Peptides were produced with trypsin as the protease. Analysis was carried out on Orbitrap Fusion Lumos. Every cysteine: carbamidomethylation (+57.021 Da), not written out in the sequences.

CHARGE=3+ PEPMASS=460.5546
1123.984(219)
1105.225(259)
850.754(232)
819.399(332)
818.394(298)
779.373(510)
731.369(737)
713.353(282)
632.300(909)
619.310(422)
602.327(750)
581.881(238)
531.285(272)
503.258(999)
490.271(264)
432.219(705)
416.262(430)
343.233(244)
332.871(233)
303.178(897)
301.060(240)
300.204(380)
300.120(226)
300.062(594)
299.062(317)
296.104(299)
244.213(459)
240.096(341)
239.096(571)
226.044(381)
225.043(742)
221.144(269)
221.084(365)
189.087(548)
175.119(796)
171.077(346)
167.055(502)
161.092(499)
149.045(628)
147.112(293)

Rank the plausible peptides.
KLTM[Oxidation]EEEAEQR
P(correct): 0.99
Other possibilities: n/a

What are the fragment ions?
* 175.12 = y1
* 303.18 = y2
* 432.22 = y3
* 503.26 = y4
* 632.30 = y5
* 343.23 = b3
* 490.27 = b4
* 619.31 = b5

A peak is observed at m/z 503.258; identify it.
You are looking at y4 at m/z 503.258, which corresponds to the last 4 residues (AEQR), charge 1+.